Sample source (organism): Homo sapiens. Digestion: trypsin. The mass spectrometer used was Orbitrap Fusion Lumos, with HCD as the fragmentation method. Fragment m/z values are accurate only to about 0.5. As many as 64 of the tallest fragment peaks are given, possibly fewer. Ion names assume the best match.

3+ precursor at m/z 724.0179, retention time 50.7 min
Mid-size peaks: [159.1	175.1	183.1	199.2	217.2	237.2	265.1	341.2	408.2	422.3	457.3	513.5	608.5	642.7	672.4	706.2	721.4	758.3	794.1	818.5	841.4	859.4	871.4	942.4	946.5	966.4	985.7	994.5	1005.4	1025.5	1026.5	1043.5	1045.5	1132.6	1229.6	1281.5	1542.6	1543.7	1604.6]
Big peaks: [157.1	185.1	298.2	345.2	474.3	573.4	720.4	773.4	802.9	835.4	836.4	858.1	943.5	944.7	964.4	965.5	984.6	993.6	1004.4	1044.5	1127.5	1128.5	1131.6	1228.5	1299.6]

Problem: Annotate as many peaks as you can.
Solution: 175.1: y1+ +R; 345.2: y3+ +GL; 474.3: y4+ +E; 573.4: y5+ +V; 720.4: y6+ +F; 835.4: y7+ +D; 964.4: y8+ +E; 1127.5: y9+ +Y; 1228.5: y10+ +T; 1299.6: y11+ +A; 1542.6: y13+ +DQ; 993.6: y17++; 185.1: b2+ +AI; 871.4: b8+; 942.4: b9+ +A; 1043.5: b10+ +T; 457.3: y4-NH3+; 818.5: y7-NH3+; 946.5: y8-H2O+; 984.6: y17-H2O++; 1025.5: b10-H2O+; 157.1: a2+ or y1-H2O+; 721.4: y6+ isotope; 836.4: y7+ isotope; 965.5: y8+ isotope; 1026.5: b10-H2O+ isotope; 1128.5: y9+ isotope; 1229.6: y10+ isotope; 1543.7: y13+ isotope

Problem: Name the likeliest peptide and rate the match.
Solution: AISNNKDQATYEDFVEGLR
Conf.: 99%

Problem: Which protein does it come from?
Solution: Myosin light chain 1/3, skeletal muscle isoform (MYL1, P05976), residues 119 to 137.

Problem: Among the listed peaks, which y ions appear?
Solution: y1, y3, y4, y5, y6, y7, y8, y9, y10, y11, y13 and y17.